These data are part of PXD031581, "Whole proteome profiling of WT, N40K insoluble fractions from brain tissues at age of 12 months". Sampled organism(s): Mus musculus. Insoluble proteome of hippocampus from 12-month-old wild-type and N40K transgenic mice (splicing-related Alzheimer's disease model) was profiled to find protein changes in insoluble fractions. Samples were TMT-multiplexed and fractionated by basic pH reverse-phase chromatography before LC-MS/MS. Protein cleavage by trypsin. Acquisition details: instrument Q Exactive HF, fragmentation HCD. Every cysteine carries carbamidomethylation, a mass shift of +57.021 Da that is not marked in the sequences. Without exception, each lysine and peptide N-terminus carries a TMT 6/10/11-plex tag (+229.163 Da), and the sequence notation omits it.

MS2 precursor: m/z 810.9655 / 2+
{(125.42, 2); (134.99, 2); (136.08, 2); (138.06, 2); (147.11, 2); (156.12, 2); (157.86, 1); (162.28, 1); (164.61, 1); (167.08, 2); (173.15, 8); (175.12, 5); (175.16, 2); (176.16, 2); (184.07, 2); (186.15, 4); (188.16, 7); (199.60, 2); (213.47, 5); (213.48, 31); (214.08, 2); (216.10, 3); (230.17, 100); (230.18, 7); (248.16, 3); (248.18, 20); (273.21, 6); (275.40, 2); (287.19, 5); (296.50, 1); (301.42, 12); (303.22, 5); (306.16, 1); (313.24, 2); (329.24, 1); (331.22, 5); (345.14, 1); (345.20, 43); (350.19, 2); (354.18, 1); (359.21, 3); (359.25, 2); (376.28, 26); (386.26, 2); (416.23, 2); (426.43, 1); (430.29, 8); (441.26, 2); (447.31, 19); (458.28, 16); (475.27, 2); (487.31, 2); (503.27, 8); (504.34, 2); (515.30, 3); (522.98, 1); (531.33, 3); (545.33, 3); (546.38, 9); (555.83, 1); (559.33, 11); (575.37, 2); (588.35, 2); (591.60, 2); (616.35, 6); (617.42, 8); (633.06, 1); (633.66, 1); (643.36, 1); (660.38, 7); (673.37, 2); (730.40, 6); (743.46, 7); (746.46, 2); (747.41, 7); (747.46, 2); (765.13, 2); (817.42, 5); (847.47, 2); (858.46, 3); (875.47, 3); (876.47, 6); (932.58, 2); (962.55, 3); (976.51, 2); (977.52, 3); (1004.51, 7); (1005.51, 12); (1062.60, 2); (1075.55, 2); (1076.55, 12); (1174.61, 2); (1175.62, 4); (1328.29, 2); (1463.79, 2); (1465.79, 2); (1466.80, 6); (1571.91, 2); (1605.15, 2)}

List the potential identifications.
* DLTTSQEAVAK [confident]

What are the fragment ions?
m/z 230.17: cleaved tag
m/z 345.14: internal-SQE
m/z 345.20: b1
m/z 359.25: y1-17
m/z 376.28: y1
m/z 430.29: a2
m/z 447.31: y2
m/z 458.28: b2
m/z 531.33: a3
m/z 546.38: y3
m/z 559.33: b3
m/z 617.42: y4
m/z 660.38: b4
m/z 746.46: y5
m/z 747.41: b5
m/z 847.47: a6
m/z 875.47: b6
m/z 976.51: a7
m/z 1004.51: b7
m/z 1062.60: y8
m/z 1075.55: b8
m/z 1174.61: b9

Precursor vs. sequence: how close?
By calculation the m/z is 810.9641, which means an error of +1.8 ppm.

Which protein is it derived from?
TBC1 domain family member 31 (Tbc1d31, Q6NXY1), residues 834 to 844.

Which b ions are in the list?
b1, b2, b3, b4, b5, b6, b7, b8 and b9.